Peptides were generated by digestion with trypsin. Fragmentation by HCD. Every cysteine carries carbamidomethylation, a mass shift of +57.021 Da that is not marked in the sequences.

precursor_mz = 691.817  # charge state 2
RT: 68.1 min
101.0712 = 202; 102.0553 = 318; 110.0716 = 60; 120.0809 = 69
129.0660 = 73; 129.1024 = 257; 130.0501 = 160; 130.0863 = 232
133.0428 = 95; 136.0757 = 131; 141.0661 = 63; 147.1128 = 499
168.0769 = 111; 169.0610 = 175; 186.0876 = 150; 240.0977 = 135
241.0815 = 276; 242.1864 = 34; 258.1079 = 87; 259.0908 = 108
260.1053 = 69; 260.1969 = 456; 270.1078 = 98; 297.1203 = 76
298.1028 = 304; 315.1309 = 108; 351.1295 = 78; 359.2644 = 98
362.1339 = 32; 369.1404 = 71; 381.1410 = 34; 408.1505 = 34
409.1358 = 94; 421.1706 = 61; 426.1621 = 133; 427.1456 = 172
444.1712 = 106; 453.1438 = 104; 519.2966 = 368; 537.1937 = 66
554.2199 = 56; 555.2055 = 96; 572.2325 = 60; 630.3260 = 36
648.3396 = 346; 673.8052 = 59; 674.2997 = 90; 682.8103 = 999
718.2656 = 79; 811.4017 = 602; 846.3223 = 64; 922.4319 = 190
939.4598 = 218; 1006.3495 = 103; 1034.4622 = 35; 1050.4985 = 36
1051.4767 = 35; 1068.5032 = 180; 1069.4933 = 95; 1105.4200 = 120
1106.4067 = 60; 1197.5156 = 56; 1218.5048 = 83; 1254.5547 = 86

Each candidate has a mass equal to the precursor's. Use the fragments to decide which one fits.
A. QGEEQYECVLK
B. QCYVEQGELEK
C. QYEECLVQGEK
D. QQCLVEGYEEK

A

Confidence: 99%
What each peak is: 682.81 = parent-18^2+ | 811.40 = y6 | 147.11 = y1 | 260.20 = y2 | 519.30 = y4 | 648.34 = y5 | 102.06 = imm. E | 298.10 = b3-17 | 241.08 = int(EE-18) | 129.10 = y1-18 | 130.09 = y1-17 | 939.46 = y7 | 101.07 = a1 | 922.43 = y7-17 | 1068.50 = y8 | 169.06 = b2-17 | 427.15 = b4-17 | 186.09 = b2 | 240.10 = int(EQ-18) | 426.16 = b4-18 | 136.08 = imm. Y | 1105.42 = b9-18 | 168.08 = b2-18 | 259.09 = int(EE) | 315.13 = b3 | 444.17 = b4 | 453.14 = int(YEC) | 1006.35 = b8-18 | 359.26 = y3 | 555.21 = b5-17 | 133.04 = imm. C(cam) | 258.11 = int(EQ) | 1218.50 = b10-18 | 718.27 = b6-17 | 297.12 = b3-18 | 260.11 = int(CV) | 846.32 = b7-18 | 421.17 = int(EQY) | 1106.41 = b9-17 | 572.23 = b5 | 554.22 = b5-18 | 630.33 = y5-18 | 1050.50 = y8-18 | 1051.48 = y8-17 | 242.19 = y2-18